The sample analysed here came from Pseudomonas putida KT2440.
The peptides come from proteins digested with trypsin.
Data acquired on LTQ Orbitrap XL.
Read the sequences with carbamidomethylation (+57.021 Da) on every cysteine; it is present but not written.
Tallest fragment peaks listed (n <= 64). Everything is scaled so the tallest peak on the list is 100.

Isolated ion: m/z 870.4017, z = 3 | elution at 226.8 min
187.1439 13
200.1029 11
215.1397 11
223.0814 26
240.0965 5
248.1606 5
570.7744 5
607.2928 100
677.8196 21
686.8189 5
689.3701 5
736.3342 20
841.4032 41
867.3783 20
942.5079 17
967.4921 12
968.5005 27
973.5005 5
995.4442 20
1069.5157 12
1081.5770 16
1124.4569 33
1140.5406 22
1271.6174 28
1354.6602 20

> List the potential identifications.
TLLNHDFPMAMTLEQMEPMMTK (prob. 0.90)

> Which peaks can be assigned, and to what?
a2 = 187.1439 | b2 = 215.1397 | y2 = 248.1606 | b10++ = 570.7744 | y5 = 607.2928 | b12-H2O++ = 677.8196 | b12++ = 686.8189 | y6 = 736.3342 | y7 = 867.3783 | y8 = 995.4442 | b9 = 1069.5157 | y9 = 1124.4569 | b10 = 1140.5406